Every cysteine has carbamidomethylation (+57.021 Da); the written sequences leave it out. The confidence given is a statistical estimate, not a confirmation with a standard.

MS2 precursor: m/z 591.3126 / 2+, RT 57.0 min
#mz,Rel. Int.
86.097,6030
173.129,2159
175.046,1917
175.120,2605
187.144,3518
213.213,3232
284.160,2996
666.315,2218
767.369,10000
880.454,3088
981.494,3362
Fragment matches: 175.120 y1+ +R, 666.315 y5+, 767.369 y6+ +T, 880.454 y7+ +L, 981.494 y8+ +T, 284.160 b3-H2O+, 173.129 a2+, 86.097 imm(L/I)
Best candidate: LSTLTNTFER [99%]
Molecular formula: C51H84N14O18; Matched intensity: 79%; Backbone bonds with an ion: 5 of 9; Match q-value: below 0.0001; Order not fixed by the main ion series: L1-S2, N6-E9

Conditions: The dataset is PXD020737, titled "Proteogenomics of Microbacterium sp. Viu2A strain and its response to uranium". Taxon: Microbacterium sp. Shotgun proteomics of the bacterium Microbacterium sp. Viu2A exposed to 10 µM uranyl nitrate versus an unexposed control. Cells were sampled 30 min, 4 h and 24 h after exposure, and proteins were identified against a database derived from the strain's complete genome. Proteins were digested with trypsin. These spectra were measured on Q Exactive HF.